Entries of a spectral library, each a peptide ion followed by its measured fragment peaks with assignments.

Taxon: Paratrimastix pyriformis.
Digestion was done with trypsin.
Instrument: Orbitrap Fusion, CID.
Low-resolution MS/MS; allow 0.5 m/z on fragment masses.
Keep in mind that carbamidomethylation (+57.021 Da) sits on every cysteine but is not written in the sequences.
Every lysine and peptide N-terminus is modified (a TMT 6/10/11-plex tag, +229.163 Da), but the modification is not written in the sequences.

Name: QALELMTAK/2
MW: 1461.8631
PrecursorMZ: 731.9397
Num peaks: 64
230.32 26
330.28 18 a1
331.32 9
358.28 56 b1
359.30 19
376.35 53 y1
377.34 10 y1 iso1
401.30 13 a2
429.29 54 b2
430.27 21
447.29 33 y2
448.32 14
515.31 7
542.25 52 b3
543.33 29
548.35 56 y3
549.41 35
635.38 7
637.84 9
643.41 10 a4
650.45 8
655.13 11
671.42 100 b4
672.47 52 b4 iso1
679.35 64 y4
680.46 49
696.76 9
700.36 16
701.76 11
710.31 36
711.46 13
714.21 10
720.24 9
722.05 9
723.34 70 parent-18^2
723.98 57
759.53 23
784.53 56 b5
785.48 46
792.50 63 y5
793.52 66
794.59 7
904.52 9 y6-17
915.54 35 b6
916.58 40
921.50 40 y6
922.65 56
1016.53 15 b7
1017.65 26 y7-17
1034.72 27 y7
1035.69 52
1069.67 10 b8-18
1070.71 21
1088.66 17 y8-17
1105.74 45 y8
1106.75 71
1107.61 11
1234.83 23
1304.92 13
1305.95 87
1306.97 58
1307.85 11
1308.90 39
1309.88 45
Reliability: 99%

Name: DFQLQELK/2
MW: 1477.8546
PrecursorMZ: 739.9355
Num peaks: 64
230.27 12
273.31 5
345.25 36 b1
346.22 10
376.30 38 y1
377.33 11 y1 iso1
464.27 11 a2
489.34 44 y2
490.41 25
492.22 19 b2
493.28 9
592.37 10 a3
593.35 5
600.28 5
618.40 26 y3
619.39 15
620.32 45 b3
621.35 34
661.65 12
662.70 6
705.47 10
706.44 11
708.32 8
709.37 8
717.47 5
718.95 5
719.64 5
722.58 8
727.63 5
728.30 8 y4-18
729.44 20 y4-17
730.51 9 y4-17 iso1
731.64 100
733.30 24 b4
734.42 9 b4 iso1
746.48 7 y4
747.50 12
859.52 26 y5
860.48 29
861.32 18
862.53 33
963.62 4
970.61 5 y6-17
971.63 6
978.48 6
987.57 9 y6
988.59 15
990.55 24 b6
991.57 44
1103.62 9 b7
1104.64 29
1122.67 7
1134.75 14 y7
1135.81 33
1249.85 5
1250.84 15
1304.87 6
1305.80 5
1321.13 8
1321.91 36
1322.87 62
1323.90 33
1324.91 28
1326.03 22
Reliability: 99%